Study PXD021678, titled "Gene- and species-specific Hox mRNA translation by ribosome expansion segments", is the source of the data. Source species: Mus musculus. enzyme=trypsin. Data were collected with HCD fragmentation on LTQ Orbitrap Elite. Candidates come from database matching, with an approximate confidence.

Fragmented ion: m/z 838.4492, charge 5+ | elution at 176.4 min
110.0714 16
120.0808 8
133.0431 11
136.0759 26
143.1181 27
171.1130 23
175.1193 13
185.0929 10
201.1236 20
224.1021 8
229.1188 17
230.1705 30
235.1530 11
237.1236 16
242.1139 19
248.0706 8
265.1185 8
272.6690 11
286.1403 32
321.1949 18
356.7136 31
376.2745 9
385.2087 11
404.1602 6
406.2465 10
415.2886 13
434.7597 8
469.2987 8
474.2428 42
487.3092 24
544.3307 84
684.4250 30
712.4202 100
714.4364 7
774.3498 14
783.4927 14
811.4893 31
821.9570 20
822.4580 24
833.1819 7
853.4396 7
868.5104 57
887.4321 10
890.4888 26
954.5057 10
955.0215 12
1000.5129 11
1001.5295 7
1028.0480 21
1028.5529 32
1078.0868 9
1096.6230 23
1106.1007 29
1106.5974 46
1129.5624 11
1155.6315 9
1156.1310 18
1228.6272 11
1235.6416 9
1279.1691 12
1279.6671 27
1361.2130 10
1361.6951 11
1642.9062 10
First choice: [Acetyl]-SK[TMT6plex]GPAVGIDLGTTYSC[Carbamidomethyl]VGVFQHGK[TMT6plex]VEIIANDQGNR
Estimated probability: 99%
Calculated monoisotopic mass: 4187.1839 Da; Mass error: +6.1 ppm; Bonds covered: 21 of 34; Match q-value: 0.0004; Organism: Mus musculus; Precursor neutral mass: 4187.210 Da; Order taken from the database: S1-K2, I8-D9, L10-Y14, G18-V19, F20-Q21, G23-K24, A29-D31, Q32-N34
Marked peaks: 712.4202: b5, 544.3307: b3, 868.5104: b7, 1106.5974: y18(2+) isotope, 474.2428: y4, 286.1403: int GID, 1028.5529: y16(2+) isotope, 356.7136: b5(2+), 811.4893: b6, 230.1705: whole tag, 684.4250: a5, 1106.1007: y18(2+), 143.1181: int AV-CO, 1279.6671: y21(2+) isotope, 136.0759: immonium Y, 890.4888: y14(2+), 487.3092: b2, 822.4580: y13(2+) isotope, 171.1130: int AV, 1096.6230: b9, 1028.0480: y16(2+), 201.1236: int ID-CO, 821.9570: y13(2+), 321.1949: b4(2+), 1156.1310: y19(2+) isotope, 229.1188: int ID, 237.1236: int TY-CO, 110.0714: immonium H, 774.3498: y7, 783.4927: a6, 175.1193: y1, 415.2886: int K[TMT6plex]G, 1279.1691: y21(2+), 385.2087: int VGID, 235.1530: b2-H2O(2+), 1228.6272: y11, 1129.5624: y10, 133.0431: immonium C(cam), 272.6690: b3(2+), 1000.5129: y9, 887.4321: y8, 406.2465: b6(2+), 1642.9062: y13, 1155.6315: y19(2+), 1235.6416: y20(2+), 434.7597: b7(2+), 120.0808: immonium F, 248.0706: int SC[Carbamidomethyl], 265.1185: int TY, 469.2987: b2-H2O, 404.1602: int SC[Carbamidomethyl]VG